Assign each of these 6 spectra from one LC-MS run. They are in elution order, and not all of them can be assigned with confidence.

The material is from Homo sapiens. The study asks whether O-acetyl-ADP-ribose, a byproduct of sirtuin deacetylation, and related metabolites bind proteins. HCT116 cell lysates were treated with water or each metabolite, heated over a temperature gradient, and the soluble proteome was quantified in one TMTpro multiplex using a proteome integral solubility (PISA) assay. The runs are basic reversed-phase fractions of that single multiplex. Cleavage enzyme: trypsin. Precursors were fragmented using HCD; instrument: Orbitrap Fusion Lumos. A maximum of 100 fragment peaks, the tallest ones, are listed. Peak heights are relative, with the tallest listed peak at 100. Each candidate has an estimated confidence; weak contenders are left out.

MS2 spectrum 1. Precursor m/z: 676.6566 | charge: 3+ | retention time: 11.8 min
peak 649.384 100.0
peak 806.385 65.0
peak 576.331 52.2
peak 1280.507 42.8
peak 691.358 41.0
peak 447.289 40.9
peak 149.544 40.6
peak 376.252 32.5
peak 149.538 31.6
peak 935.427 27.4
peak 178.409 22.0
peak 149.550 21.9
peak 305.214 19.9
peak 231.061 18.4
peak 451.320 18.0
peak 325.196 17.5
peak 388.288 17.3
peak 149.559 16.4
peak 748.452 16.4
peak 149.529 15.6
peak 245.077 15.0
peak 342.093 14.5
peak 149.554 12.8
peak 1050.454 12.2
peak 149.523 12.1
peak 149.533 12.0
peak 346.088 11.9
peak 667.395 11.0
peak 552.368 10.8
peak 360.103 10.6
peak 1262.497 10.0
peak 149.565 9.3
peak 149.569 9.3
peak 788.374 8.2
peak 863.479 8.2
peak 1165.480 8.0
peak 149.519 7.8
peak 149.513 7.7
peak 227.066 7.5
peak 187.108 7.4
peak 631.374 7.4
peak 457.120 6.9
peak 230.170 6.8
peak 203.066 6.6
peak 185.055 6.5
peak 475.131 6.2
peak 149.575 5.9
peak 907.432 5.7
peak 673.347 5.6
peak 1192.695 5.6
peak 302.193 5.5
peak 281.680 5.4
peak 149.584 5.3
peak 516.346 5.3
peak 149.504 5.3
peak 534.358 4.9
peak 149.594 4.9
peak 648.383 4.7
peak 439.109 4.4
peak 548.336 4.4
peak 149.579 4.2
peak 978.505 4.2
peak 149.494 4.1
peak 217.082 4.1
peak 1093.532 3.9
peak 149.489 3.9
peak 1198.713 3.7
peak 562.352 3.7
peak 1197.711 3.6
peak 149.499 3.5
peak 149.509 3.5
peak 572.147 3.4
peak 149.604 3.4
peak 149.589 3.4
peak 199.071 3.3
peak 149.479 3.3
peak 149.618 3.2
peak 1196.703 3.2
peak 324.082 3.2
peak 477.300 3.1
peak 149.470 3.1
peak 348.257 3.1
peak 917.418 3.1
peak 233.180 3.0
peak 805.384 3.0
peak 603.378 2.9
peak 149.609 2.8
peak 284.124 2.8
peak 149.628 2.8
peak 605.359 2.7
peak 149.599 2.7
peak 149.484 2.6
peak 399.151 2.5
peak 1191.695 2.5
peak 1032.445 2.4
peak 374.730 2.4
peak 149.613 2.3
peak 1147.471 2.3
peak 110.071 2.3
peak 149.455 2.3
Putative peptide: no peptide assigned

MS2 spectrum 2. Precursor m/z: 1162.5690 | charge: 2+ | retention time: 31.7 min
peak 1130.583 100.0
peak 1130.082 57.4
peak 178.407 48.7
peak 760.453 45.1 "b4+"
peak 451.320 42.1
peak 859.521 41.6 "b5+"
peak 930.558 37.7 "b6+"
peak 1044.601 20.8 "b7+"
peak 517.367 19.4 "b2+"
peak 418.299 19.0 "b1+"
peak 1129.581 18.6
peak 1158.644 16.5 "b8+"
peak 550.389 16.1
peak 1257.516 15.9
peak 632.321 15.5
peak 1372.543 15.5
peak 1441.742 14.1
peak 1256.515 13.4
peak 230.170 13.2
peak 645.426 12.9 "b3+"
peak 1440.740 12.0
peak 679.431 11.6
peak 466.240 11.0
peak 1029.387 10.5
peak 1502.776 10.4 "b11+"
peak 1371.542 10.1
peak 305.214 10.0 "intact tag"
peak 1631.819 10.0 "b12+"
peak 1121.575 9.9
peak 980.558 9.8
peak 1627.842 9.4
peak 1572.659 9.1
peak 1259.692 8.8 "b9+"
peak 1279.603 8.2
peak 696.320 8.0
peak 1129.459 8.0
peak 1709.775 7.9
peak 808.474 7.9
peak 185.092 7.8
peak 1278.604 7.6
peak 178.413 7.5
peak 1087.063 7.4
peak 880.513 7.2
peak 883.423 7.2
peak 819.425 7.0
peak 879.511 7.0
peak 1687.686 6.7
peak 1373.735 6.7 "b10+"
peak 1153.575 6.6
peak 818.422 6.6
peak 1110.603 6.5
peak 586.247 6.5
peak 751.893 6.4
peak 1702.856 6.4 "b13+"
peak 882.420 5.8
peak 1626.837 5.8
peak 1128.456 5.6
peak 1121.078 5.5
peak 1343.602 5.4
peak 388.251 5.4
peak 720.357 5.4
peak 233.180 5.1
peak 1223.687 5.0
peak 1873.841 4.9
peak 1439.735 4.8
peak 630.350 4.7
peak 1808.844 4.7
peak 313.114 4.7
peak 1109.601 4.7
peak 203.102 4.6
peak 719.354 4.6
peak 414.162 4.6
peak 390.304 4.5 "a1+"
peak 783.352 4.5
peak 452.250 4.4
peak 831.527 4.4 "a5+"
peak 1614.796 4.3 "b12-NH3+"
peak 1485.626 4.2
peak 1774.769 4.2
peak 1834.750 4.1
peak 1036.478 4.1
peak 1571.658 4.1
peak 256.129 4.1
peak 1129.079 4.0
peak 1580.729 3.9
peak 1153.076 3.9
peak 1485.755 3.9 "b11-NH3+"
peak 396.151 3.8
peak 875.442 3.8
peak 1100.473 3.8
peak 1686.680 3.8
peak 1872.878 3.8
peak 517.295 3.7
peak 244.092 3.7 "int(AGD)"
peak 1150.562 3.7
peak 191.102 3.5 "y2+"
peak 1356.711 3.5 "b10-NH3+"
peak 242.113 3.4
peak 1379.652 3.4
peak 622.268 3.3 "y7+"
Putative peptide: [TMTpro]-LVQDVANNTNEEAGDGTTTA
Probability: 0.90
Other possibilities: -
Mods: a TMTpro tag on the N-terminus
Organism: Homo sapiens

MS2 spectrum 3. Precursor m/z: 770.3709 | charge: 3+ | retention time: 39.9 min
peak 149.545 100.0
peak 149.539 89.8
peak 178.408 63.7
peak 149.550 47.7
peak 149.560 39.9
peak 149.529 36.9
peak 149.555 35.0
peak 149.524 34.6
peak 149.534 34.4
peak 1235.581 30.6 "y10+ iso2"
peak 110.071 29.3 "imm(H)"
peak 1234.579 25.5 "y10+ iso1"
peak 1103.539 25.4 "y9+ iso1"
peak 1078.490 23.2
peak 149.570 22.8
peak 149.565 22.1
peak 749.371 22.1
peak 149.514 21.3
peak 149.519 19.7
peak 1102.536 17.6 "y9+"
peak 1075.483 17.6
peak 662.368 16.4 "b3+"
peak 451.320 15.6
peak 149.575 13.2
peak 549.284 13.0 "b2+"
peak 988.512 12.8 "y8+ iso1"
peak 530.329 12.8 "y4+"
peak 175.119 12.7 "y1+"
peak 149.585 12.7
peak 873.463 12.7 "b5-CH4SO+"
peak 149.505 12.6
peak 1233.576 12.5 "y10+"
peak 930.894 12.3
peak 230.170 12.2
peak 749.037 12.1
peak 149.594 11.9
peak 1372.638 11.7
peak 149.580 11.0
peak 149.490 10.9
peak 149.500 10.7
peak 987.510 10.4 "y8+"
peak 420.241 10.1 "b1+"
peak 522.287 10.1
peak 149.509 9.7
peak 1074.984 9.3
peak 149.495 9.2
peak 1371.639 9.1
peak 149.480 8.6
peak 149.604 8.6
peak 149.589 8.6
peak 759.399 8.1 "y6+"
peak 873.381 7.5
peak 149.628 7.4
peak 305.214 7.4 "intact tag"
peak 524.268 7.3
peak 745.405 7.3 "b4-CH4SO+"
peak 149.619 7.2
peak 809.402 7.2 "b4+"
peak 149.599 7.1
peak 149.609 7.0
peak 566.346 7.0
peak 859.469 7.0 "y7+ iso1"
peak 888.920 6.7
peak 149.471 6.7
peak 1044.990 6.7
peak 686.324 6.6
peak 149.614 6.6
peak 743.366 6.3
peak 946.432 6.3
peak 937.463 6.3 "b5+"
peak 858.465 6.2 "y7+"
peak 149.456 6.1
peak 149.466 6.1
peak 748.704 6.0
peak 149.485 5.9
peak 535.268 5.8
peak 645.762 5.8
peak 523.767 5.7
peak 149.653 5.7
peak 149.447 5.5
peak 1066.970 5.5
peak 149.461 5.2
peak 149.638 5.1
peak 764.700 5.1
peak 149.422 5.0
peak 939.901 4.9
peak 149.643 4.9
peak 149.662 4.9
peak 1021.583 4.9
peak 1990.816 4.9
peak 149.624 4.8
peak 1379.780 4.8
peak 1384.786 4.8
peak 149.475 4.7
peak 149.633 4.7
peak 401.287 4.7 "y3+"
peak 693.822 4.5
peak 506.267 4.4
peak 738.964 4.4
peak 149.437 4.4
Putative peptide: [TMTpro]-DELM[Oxidation]QHMDEVNDELIR selected as M+2
Probability: 0.90
Other possibilities: -
Mods: a TMTpro tag on the N-terminus and oxidation on M4
Organism: Homo sapiens

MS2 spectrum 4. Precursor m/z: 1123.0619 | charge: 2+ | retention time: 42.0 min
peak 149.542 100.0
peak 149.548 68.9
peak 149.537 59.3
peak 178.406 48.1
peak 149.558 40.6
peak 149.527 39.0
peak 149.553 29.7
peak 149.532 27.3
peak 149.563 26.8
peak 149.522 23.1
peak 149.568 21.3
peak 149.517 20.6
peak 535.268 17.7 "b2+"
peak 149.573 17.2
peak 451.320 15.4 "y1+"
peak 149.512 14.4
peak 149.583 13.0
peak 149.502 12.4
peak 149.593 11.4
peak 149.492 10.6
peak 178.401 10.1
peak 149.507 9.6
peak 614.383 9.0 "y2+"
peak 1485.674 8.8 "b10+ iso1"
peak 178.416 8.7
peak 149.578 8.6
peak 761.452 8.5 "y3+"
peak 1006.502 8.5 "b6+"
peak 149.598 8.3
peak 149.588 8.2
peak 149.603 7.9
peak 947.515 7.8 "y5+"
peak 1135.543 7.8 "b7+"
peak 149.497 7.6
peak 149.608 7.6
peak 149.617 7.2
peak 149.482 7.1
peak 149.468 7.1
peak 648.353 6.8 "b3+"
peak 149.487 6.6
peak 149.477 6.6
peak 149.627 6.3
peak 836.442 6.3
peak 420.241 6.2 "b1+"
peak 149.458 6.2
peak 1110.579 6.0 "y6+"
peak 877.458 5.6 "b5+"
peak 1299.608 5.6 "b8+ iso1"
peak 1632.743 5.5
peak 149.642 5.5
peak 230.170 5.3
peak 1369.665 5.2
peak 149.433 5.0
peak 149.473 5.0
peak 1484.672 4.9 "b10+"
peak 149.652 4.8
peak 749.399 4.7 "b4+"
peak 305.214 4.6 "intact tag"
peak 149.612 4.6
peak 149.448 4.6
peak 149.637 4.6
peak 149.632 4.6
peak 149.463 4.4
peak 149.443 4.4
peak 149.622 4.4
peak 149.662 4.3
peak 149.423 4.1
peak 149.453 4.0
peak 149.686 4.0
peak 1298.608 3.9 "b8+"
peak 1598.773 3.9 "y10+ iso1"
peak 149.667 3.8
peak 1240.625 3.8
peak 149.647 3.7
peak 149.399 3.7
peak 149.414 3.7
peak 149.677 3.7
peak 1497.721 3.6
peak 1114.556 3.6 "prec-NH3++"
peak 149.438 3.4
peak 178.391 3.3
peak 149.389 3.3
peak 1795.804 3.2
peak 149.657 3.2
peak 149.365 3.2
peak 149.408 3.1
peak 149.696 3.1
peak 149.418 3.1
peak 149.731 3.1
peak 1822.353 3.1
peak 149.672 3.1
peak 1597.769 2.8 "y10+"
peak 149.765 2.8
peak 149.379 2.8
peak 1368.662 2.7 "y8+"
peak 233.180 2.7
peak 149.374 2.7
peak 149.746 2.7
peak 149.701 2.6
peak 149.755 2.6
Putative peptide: [TMTpro]-DDITQEEYGEFYK[TMTpro]
Probability: 0.90
Other possibilities: -
Mods: a TMTpro tag on the N-terminus and a TMTpro tag on K13
Organism: Homo sapiens

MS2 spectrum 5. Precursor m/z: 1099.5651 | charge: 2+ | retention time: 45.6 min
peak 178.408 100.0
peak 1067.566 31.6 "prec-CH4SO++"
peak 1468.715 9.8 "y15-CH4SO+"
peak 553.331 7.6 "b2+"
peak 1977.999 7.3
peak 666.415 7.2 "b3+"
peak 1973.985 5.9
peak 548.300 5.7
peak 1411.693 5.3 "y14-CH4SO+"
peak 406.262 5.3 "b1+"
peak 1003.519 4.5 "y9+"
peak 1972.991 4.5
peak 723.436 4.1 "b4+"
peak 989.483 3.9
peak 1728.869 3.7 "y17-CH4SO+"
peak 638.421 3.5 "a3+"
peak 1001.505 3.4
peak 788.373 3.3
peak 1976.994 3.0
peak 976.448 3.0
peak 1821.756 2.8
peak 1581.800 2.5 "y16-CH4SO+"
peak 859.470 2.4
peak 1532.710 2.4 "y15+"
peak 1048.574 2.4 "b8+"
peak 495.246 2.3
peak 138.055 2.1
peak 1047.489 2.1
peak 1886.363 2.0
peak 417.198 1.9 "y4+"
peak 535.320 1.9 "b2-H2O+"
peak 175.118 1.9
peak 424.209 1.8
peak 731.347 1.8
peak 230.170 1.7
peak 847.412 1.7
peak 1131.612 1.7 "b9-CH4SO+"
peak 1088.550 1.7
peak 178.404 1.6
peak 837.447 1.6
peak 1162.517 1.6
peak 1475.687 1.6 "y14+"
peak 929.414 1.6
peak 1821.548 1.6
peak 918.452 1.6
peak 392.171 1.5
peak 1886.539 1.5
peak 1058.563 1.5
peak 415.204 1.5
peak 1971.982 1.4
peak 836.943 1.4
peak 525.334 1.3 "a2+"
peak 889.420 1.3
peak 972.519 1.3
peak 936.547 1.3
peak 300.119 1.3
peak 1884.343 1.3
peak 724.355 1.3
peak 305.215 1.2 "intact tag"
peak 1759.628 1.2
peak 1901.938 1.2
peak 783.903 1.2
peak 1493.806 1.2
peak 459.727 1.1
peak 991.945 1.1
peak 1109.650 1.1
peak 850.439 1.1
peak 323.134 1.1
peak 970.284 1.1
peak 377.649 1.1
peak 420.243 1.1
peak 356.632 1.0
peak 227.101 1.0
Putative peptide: [TMTpro]-TFIGPGGNM[Oxidation]PGYLRPETA
Probability: 0.85
Other possibilities: another sequence or form - 0.15
Mods: a TMTpro tag on the N-terminus and oxidation on M9
Organism: Homo sapiens

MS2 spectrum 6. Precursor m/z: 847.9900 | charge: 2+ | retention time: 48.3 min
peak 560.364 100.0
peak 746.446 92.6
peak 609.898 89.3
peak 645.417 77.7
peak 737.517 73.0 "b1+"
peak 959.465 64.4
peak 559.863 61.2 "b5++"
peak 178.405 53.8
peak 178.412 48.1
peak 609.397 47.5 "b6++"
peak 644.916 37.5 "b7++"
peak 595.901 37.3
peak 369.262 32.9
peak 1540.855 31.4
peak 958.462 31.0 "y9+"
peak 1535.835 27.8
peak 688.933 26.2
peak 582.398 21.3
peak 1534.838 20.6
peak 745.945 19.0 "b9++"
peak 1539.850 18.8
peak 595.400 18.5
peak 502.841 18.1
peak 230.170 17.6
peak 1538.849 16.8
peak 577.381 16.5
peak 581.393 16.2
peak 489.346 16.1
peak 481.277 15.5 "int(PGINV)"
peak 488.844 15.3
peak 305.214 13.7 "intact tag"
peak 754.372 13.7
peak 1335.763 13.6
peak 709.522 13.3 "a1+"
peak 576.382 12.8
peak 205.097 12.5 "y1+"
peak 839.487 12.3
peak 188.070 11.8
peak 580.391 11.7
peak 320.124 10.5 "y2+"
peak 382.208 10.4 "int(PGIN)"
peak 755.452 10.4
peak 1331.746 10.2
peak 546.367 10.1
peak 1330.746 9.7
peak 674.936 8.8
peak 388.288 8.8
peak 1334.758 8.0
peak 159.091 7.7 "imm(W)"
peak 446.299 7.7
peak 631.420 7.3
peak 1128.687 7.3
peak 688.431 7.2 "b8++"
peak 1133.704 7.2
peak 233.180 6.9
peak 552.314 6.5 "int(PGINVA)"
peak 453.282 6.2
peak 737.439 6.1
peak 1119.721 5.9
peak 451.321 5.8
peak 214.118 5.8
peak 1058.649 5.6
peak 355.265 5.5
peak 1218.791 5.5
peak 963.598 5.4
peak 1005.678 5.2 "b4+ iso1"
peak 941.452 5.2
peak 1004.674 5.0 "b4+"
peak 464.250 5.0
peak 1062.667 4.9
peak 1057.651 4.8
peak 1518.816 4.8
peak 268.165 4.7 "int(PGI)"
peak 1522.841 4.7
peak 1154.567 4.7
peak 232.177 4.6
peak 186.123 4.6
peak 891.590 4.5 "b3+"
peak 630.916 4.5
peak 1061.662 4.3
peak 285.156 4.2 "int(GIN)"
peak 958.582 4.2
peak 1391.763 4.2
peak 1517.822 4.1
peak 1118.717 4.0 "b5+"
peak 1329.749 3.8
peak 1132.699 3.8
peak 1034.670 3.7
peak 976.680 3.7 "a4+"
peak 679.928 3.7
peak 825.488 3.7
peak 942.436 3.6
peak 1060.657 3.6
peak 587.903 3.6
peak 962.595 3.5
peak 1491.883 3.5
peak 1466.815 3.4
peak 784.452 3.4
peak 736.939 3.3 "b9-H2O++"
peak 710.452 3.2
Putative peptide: [TMTpro]-K[TMTpro]PGINVASDW
Probability: 0.99
Other possibilities: -
Mods: a TMTpro tag on the N-terminus and a TMTpro tag on K1
Organism: Homo sapiens